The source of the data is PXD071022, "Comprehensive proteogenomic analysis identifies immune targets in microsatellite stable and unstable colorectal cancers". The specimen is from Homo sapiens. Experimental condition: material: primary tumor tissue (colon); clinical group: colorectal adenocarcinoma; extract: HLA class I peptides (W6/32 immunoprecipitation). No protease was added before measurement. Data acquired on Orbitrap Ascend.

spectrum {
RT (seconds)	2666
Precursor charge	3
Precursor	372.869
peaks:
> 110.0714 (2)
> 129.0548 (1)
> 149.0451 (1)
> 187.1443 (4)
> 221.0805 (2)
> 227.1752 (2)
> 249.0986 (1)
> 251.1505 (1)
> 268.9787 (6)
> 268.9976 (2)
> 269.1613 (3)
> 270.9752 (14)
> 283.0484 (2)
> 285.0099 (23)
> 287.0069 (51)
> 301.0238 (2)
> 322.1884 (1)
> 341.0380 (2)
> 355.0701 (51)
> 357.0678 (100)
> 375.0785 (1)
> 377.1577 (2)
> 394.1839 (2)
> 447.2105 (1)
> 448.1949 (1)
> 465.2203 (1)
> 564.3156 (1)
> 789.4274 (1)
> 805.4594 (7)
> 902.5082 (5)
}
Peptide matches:
#1 QHQAAQALHL | 90%
PTMs: none
Matched intensity: 5%
Source protein: Ataxin-2 (ATXN2, Q99700)
Residues: 1175-1184
Measured neutral mass: 1115.585 Da
Peaks accounted for:
- immonium H, 110.0714
- b2-NH3, 249.0986
- y2-H2O, 251.1505
- y2, 269.1613
- b3-NH3, 377.1577
- b3, 394.1839
- b4-H2O, 447.2105
- b4-NH3, 448.1949
- b4, 465.2203
- y5-NH3, 564.3156